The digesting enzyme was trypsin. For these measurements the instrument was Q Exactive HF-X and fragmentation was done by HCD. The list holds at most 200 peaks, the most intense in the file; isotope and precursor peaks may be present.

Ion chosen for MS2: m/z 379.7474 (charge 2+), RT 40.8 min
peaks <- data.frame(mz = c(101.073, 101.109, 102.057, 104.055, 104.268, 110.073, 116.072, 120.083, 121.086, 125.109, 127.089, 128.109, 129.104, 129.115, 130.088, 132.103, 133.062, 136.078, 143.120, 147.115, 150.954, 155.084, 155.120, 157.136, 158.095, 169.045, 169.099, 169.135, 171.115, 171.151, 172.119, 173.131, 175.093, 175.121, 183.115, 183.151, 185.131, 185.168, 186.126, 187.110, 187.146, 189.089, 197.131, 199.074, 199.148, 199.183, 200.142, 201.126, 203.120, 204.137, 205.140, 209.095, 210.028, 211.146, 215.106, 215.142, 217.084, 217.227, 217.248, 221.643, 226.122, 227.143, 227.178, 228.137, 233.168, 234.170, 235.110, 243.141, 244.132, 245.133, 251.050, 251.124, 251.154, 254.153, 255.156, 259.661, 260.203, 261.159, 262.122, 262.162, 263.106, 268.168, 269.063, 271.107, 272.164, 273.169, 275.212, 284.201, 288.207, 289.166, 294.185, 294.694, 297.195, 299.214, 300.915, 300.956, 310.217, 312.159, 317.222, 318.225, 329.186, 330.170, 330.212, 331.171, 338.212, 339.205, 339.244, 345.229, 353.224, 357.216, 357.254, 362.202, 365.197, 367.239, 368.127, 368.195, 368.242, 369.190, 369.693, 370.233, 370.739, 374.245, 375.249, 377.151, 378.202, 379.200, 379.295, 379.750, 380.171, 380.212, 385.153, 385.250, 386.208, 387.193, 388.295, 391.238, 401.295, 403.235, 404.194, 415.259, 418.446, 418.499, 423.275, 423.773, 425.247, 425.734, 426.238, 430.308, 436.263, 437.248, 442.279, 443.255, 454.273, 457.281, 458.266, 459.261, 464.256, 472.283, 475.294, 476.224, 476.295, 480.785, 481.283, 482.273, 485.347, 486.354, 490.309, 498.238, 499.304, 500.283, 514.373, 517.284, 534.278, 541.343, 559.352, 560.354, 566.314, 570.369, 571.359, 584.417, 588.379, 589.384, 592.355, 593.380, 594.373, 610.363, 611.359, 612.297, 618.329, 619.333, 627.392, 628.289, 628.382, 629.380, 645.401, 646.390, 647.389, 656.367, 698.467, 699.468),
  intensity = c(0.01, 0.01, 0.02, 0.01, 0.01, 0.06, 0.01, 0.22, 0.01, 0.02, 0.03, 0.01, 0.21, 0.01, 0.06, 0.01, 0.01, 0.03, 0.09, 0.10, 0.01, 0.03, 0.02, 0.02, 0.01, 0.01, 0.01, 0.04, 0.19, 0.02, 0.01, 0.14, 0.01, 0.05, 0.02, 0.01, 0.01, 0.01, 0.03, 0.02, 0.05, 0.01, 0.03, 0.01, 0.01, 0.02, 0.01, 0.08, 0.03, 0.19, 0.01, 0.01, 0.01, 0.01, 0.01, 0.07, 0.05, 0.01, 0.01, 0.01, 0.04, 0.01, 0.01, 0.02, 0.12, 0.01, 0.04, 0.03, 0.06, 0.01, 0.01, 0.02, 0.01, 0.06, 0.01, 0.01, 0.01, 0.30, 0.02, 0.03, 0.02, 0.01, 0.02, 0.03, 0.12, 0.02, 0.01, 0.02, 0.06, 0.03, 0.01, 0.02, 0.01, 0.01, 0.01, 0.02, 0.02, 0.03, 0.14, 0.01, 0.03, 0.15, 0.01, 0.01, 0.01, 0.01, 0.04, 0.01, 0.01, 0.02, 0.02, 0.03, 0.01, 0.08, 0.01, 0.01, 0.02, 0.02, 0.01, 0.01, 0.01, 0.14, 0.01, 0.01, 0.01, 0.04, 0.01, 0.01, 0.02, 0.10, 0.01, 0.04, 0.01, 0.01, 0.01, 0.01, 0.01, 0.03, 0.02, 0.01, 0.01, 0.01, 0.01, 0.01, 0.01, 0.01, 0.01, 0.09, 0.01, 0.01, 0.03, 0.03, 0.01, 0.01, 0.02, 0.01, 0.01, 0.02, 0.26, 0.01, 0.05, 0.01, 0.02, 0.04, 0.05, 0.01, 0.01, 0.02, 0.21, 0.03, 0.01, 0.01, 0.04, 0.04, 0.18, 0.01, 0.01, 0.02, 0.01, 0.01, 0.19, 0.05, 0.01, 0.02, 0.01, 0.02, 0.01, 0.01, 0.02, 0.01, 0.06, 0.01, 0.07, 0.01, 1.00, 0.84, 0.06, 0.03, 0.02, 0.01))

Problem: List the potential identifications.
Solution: IGLTLNK, probability 99%

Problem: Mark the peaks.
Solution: y1 147.115, y2 261.159, y3 374.245, y4 475.294, y5 588.379, y5++ 294.694, y6 645.401, b2 171.115, b3 284.201, b4 385.250, y1-H2O 129.104, y1-NH3 130.088, y2-NH3 244.132, y3-NH3 357.216, y4-H2O 457.281, y4-NH3 458.266, y5-H2O 570.369, y6-H2O 627.392, b4-H2O 367.239, b6-H2O 594.373, a2 143.120, a4 357.254, precursor-H2O++ 370.739, precursor++ 379.750, internal-GLT-H2O 254.153, internal-GLT 272.164, internal-TLN 329.186, imm K 101.109, b2 isotope 172.119, y2-NH3 isotope 245.133, internal-GLT-H2O isotope 255.156, y2 isotope 262.162, internal-GLT isotope 273.169, b4-H2O isotope 368.242, y3 isotope 375.249, y4 isotope 476.295, y5 isotope 589.384

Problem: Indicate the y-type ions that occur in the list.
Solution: y1, y2, y3, y4, y5 and y6.